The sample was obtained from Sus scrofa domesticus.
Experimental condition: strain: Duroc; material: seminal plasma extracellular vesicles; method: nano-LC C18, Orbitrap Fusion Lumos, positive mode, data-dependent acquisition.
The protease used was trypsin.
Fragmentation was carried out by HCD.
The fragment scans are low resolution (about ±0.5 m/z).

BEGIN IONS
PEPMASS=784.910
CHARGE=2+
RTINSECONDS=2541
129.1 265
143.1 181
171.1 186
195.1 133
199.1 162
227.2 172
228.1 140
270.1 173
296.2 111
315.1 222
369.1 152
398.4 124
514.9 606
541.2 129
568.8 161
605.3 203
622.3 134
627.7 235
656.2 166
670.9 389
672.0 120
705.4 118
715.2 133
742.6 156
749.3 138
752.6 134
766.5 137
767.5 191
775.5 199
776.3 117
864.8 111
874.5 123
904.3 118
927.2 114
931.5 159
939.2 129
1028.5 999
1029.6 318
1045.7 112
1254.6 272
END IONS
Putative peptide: GLGSPEPGPTAPYLGR
Certainty: highly likely
Modified residues: none
Chemical formula: C70H109N19O22
Monoisotopic mass: 1567.7995 Da
From protein: Palmitoyltransferase (ZDHHC5, A0A287AR08)
Observed mass: 1567.805 Da
Annotation: a2 = 143.1, b2 = 171.1, b3 = 228.1, b4 = 315.1, y10++ = 514.9, b6 = 541.2, y5 = 605.3, y12++ = 627.7, y8 = 874.5, y9 = 931.5, y10 = 1028.5, y10 13C = 1029.6, y12 = 1254.6